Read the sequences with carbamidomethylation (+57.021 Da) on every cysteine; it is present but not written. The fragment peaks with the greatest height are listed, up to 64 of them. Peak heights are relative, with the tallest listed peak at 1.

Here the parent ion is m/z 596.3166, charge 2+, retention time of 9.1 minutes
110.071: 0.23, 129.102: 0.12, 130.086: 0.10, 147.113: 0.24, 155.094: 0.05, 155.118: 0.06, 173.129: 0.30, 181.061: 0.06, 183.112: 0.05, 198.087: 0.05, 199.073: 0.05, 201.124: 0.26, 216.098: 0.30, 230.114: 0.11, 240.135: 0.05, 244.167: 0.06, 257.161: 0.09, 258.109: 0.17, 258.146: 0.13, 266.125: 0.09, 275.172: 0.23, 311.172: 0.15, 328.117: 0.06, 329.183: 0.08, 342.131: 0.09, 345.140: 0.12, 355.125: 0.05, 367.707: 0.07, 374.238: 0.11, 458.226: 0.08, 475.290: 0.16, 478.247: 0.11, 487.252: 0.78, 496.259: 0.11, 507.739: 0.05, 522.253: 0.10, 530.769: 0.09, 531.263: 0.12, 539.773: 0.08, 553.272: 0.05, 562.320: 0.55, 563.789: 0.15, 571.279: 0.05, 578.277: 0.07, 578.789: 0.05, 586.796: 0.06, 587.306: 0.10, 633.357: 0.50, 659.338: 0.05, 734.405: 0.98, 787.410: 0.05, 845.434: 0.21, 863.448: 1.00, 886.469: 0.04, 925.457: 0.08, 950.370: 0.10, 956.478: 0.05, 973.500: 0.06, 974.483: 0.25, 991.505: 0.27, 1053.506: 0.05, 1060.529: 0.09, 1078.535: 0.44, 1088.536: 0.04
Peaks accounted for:
| m/z | ion |
|---|---|
| 147.11 | y1 +K |
| 275.17 | y2 +Q |
| 374.24 | y3 +V |
| 475.29 | y4 +T |
| 562.32 | y5 +S |
| 633.36 | y6 +A |
| 734.41 | y7 +T |
| 367.71 | y7++ |
| 863.45 | y8 +E |
| 991.51 | y9 +Q |
| 496.26 | y9++ |
| 1078.54 | y10 +S |
| 539.77 | y10++ |
| 201.12 | b2 +LS |
| 329.18 | b3 +Q |
| 458.23 | b4 +E |
| 129.10 | y1-H2O |
| 130.09 | y1-NH3 |
| 257.16 | y2-H2O |
| 258.15 | y2-NH3 |
| 845.43 | y8-H2O |
| 973.50 | y9-H2O |
| 974.48 | y9-NH3 |
| 487.25 | y9-H2O++ |
| 1060.53 | y10-H2O |
| 530.77 | y10-H2O++ |
| 531.26 | y10-NH3++ |
| 183.11 | b2-H2O |
| 311.17 | b3-H2O |
| 173.13 | a2 |
| 587.31 | parent-H2O++ |
| 198.09 | SQ-H2O internal |
| 216.10 | SQ internal |
| 230.11 | QE-CO internal |
| 258.11 | QE internal |
| 345.14 | SQE internal |
Call: LSQETASTVQK
Probability: 99%
Mods: none
Chemical formula: C49H86N14O20
Bond coverage: 10 of 10
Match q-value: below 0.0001
Order not shown by the fragments: none

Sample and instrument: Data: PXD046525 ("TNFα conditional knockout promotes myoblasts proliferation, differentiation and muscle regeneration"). The sample under study is from Mus musculus. Proteins were cut into peptides with trypsin. Fragmentation was carried out by HCD, with Orbitrap Exploris 480 as the instrument.